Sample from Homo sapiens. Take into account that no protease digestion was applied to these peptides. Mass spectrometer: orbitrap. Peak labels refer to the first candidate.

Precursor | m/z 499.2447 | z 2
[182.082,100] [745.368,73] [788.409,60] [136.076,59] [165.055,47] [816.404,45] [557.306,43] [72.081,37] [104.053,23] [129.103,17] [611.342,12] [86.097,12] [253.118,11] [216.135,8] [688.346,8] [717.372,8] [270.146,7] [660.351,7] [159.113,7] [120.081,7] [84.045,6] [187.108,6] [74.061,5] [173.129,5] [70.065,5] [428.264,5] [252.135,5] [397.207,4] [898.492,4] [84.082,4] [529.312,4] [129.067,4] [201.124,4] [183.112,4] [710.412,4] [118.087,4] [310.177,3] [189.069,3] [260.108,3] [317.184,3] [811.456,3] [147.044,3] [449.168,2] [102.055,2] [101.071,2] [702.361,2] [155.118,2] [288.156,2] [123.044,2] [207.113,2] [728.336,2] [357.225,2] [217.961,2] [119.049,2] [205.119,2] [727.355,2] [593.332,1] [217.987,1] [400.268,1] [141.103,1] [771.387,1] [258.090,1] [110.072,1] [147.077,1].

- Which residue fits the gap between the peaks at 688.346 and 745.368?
  Taking the difference yields 57.022, in agreement with glycine (G), residue mass 57.021.

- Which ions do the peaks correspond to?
  182.082: y(1) +Y | 253.118: y(2) +A | 357.225: b(3) +RSI | 428.264: b(4) +A | 557.306: b(5) +E | 688.346: b(6) +M | 745.368: b(7) +G | 816.404: b(8) +A | 727.355: b(7)-H2O | 728.336: b(7)-NH3 | 400.268: a(4) | 529.312: a(5) | 660.351: a(6) | 717.372: a(7) | 788.409: a(8) | 101.071: int(GA-CO) | 129.067: int(GA) | 173.129: int(SI-CO) | 183.112: int(SI-H2O) | 189.069: int(MG) | 201.124: int(SI) | 260.108: int(MGA) | 84.045: E-H2O immonium | 86.097: L/I immonium | 102.055: E immonium | 104.053: M immonium | 136.076: Y immonium

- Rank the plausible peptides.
  * RSIAEMGAY - near certain

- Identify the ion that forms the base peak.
  The annotation at m/z 182.082 is y(1), which stands for the last residue (Y), charge 1+.

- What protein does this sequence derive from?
  Eukaryotic translation initiation factor 2 subunit 1 (EIF2S1, P05198), residues 25 to 33.

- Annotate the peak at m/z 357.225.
  The ion b(3) accounts for m/z 357.225: the first 3 residues (RSI), charge 1+.

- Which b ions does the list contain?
  b3, b4, b5, b6, b7 and b8.